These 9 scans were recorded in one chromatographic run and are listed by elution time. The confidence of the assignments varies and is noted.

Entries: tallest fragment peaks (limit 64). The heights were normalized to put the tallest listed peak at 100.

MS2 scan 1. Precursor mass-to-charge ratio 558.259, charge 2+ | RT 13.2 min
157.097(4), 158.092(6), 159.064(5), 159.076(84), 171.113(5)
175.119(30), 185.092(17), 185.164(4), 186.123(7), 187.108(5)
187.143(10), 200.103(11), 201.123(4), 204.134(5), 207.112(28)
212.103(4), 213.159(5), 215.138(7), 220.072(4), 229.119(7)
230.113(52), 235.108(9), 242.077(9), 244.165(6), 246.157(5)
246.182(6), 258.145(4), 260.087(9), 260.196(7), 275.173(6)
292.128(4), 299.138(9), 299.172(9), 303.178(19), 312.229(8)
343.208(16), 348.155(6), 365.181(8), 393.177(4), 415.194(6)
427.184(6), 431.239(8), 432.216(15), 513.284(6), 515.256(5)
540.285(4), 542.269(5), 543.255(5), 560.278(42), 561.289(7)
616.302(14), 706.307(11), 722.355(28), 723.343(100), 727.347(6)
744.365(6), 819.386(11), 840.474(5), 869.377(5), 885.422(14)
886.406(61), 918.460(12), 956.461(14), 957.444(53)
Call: SAAYYQQ(+0.98)GAR [strong]
Peak annotations: y1-NH3 (158.092), b2 (159.076), y1 (175.119), int(AY-CO) (207.112), b3-H2O (212.103), b3 (230.113), int(AY) (235.108), y2 (246.157), int(YQ) (292.128), y3 (303.178), a4 (365.181), b4 (393.177), y4-NH3 (415.194), y4 (432.216), y5-NH3 (543.255), y5 (560.278), y6 (723.343), y7-NH3 (869.377), y7 (886.406), y8 (957.444)

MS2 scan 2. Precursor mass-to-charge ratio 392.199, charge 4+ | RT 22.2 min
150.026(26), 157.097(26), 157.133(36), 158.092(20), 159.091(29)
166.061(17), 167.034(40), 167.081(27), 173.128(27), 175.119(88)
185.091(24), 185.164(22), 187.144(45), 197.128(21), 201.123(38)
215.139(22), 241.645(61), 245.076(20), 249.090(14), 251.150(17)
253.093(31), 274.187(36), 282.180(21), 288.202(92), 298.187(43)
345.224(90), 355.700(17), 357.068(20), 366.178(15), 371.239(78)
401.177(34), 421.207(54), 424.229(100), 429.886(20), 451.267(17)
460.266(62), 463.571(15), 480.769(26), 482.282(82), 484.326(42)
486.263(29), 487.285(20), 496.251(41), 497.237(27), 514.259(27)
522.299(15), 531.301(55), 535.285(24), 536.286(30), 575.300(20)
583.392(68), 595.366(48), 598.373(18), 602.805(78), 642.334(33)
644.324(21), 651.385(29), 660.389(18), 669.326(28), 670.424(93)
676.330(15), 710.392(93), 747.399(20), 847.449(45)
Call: LNM(+15.99)DEVHDIHGLR as its M+1 isotope [strong]
Peak annotations: y1-NH3 (158.092), y1 (175.119), y4 2+ (241.645), y2 (288.202), y5 2+ (298.187), y3 (345.224), y6 2+ (355.700), int(EVH) (366.178), y7 2+ (424.229), y4 (482.282), y5 (595.366), y6 (710.392), y7 (847.449)

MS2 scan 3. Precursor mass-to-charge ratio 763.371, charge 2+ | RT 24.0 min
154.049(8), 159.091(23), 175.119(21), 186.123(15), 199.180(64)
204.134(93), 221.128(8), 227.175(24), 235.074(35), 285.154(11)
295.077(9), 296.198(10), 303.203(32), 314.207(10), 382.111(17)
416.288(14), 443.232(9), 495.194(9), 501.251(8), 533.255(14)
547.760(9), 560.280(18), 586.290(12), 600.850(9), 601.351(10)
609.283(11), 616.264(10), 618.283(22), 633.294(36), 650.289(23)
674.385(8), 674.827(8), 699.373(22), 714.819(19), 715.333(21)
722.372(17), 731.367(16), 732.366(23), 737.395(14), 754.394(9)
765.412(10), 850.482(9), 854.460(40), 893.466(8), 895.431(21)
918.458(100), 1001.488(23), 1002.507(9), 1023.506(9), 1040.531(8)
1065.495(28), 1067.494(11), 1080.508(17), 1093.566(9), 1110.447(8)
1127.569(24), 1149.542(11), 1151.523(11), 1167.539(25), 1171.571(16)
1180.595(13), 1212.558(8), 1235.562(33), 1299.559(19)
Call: ILSM(+15.99)M(+31.99)PMEELVGK [weak]; ILSM(+15.99)MPM(+31.99)EELVGK [weak]; ILSMM(+31.99)PM(+15.99)EELVGK [very weak]
These differ only in where the modification sits.
Peak annotations for the leading candidate: y2-H2O (186.123), a2 (199.180), y2 (204.134), b2 (227.175), b3-H2O (296.198), y3 (303.203), b3 (314.207), y4 (416.288), b4-H2O (443.232), y9 2+ (533.255), y11-CH4SO 2+ (618.283), y11 2+ (650.289), p-CH4SO 2+ (731.367), y9 (1065.495), b9 (1110.447), y11-CH4SO (1235.562), y11 (1299.559)

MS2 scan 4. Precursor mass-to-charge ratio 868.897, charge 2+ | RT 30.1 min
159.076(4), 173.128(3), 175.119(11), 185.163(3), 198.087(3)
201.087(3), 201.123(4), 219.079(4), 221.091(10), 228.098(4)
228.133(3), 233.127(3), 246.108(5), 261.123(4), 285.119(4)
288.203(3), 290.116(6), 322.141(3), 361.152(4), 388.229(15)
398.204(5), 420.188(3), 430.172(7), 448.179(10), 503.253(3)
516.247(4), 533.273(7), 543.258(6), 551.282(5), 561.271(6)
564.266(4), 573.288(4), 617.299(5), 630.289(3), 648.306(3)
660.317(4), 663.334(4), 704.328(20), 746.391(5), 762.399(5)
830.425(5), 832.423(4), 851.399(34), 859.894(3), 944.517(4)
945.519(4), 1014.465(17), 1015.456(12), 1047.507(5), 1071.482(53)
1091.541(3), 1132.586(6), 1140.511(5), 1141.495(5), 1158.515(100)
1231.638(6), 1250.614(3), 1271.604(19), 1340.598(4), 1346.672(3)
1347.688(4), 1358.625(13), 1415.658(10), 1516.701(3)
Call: no peptide assigned

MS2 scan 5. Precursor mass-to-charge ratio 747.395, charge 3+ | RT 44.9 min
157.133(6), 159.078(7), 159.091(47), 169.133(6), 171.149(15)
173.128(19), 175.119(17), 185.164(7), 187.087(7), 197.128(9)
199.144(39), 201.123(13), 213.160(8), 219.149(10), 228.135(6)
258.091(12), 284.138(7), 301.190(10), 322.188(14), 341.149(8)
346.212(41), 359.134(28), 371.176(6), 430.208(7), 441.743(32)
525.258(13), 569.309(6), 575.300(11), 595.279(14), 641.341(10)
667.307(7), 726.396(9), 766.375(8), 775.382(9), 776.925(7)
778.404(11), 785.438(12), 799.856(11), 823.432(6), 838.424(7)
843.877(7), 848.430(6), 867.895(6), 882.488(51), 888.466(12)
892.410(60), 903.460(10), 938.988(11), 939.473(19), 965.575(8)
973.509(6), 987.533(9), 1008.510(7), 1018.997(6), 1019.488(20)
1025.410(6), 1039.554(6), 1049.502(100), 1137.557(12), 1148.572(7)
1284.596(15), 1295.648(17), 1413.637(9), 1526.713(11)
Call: LSPVFTGGPGVDEVPPIWVDR as its M+3 isotope [strong]
Peak annotations: W immonium (159.091), a2 (173.128), y1 (175.119), b2 (201.123), y7 2+ (441.743), y4 (575.300), y6 (785.438), y16-H2O 2+ (838.424), y7 (882.488)

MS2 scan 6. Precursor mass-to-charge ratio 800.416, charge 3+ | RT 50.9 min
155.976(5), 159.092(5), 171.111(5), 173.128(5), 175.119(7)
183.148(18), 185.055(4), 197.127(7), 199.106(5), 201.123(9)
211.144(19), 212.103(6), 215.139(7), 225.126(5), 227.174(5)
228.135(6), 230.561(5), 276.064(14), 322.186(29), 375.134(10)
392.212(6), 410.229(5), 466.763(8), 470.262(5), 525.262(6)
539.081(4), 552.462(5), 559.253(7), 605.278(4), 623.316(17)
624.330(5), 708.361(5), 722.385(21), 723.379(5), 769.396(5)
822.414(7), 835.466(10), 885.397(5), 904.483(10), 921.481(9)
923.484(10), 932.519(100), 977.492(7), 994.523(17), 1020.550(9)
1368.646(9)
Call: AADGPLN(+0.98)GILAVC(+57.02)DVPLVSVDFR [moderate]
Peak annotations: int(GI) (171.111), y1 (175.119), int(PL-CO) (183.148), int(VP) (197.127), int(PL) (211.144), int(IL) (227.174), int(C(+57.02)D) (276.064), y2 (322.186), int(VC(+57.02)D) (375.134), y8 2+ (466.763), b6 (525.262), y5 (623.316), y6 (722.385), y7 (835.466), b10 (923.484), y8 (932.519), b11-NH3 (977.492), b11 (994.523), b14 (1368.646)

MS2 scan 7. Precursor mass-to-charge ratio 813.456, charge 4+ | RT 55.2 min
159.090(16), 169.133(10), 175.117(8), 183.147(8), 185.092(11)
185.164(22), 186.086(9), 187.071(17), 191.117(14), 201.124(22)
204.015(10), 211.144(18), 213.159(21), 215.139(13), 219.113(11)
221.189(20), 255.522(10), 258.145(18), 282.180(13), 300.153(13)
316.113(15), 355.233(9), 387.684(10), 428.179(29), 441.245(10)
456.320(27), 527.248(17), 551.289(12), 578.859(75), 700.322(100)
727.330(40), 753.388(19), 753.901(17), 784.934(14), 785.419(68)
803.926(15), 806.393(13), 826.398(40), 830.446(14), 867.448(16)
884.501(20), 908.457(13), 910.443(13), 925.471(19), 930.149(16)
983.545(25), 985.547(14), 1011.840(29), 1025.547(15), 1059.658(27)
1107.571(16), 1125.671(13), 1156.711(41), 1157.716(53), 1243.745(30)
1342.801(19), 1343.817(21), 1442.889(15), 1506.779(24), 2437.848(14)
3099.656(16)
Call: IVSTLNAGQVPSQDVAEVVVSPPFVFLPLVK as its M+1 isotope [weak]; IVSTLNAGQVPSQ(+0.98)DVAEVVVSPPFVFLPLVK [very weak]; IVSTLN(+0.98)AGQVPSQDVAEVVVSPPFVFLPLVK [very weak]
A deamidated peptide is hard to tell from a heavier isotope of the unmodified one.
Peak annotations for the leading candidate: a2 (185.164), b2 (213.159), b3-H2O (282.180), int(VAE) (300.153), int(PSQD) (428.179), y4 (456.320), int(PSQDV) (527.248), y10 2+ (578.859), y30 4+ (784.934), b9-NH3 (867.448), b10 (983.545), y9 (1059.658), y10 (1156.711), y10 13C (1157.716), y11 (1243.745), y12 (1342.801)

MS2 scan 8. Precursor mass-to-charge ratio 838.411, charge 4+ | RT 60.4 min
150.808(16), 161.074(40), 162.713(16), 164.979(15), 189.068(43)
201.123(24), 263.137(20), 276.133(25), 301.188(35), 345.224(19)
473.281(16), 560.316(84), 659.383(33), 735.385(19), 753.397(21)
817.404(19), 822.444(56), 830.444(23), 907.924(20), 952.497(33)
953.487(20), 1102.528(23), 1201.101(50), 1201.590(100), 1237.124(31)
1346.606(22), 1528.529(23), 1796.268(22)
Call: GMVDSLFQAPTGTGTHHAVLQSYEYVSQGLR as its M+1 isotope [moderate]; GMVDSLFQ(+0.98)APTGTGTHHAVLQSYEYVSQGLR [very weak]
Peak annotations for the leading candidate: a2 (161.074), b2 (189.068), int(SL) (201.123), int(YV) (263.137), int(FQ) (276.133), y3 (345.224), y4 (473.281), y5 (560.316), y6 (659.383), y7 (822.444), y22 2+ (1201.101), y10 (1201.590)

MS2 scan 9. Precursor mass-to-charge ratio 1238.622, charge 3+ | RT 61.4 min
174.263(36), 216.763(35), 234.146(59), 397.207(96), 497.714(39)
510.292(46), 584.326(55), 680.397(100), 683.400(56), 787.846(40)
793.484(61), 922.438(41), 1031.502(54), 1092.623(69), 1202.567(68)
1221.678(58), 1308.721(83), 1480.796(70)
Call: VEILEVGEEGM(+15.99)PTEELAYNLATSEGEILGLLYSK as its M+1 isotope [strong]
Peak annotations: y2 (234.146), y3 (397.207), y4 (510.292), b5 (584.326), y6 (680.397), b6 (683.400), y7 (793.484), y10 (1092.623), b11 (1202.567), y11 (1221.678), y12 (1308.721), y14 (1480.796)

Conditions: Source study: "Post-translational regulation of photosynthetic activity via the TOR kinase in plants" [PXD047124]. Source species: Nicotiana benthamiana. Conditions of this sample: material: leaf; treatment: biotin labelling; time: 2 h; extract: streptavidin enrichment of biotinylated proteins. Proteins were digested with trypsin. Acquisition details: instrument Q Exactive, fragmentation HCD.